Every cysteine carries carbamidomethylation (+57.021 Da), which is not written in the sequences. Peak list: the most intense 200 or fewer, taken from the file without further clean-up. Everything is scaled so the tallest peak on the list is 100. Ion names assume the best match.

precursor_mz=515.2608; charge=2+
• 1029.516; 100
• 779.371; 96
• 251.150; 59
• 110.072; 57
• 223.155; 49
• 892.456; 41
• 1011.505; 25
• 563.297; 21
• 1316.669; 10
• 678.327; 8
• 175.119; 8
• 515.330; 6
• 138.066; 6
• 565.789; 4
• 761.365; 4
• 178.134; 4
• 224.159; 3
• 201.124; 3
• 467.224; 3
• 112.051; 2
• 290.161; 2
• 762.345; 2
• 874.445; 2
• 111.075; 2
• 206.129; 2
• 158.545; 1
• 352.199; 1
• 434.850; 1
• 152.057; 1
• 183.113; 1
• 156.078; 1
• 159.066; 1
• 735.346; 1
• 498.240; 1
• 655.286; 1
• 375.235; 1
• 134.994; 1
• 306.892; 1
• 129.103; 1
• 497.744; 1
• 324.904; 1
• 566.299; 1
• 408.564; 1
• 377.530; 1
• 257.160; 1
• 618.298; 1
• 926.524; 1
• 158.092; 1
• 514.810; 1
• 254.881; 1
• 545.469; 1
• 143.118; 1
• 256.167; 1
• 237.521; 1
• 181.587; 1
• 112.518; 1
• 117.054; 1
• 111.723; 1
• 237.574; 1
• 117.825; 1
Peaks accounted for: 1029.516 precursor+, 779.371 y7+, 251.150 b2+, 110.072 immonium H, 223.155 a2+, 892.456 y8+, 563.297 y5+, 678.327 y6+, 175.119 y1+, 761.365 y7-H2O+, 224.159 a2+ iso1, 201.124 internal-TV, 467.224 b4+, 762.345 y7-NH3+, 874.445 y8-H2O+, 111.075 immonium H iso1, 352.199 b3+, 183.113 internal-TV-H2O, 655.286 b6+, 375.235 y3+, 257.160 y2-NH3+, 158.092 y1-NH3+
Top candidate: HLTDGMTVR
Posterior probability: 99%
Alternatives: none found
Modifications: none | Chemical formula: C42H72N14O14S | Calculated mass: 1028.5073 Da | Precursor mass error: -0.3 ppm | Explained intensity: 85% | Cleavages seen: 6 of 8 | Protein's organism: Escherichia coli | Order not shown by the fragments: G5-M6, T7-V8

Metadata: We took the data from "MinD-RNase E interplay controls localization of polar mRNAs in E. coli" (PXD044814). Material from Escherichia coli was analysed. The sample: strain: chi1488 (minicell-producing); material: minicells (cell poles); extract: anti-GFP pull-down of MS2-GFP-bound RNA, on-bead tryptic digest. The sample was digested using trypsin. Note that the instrument was Q Exactive Plus. Fragment peaks have been charge-reduced to 1+ wherever their charge could be determined.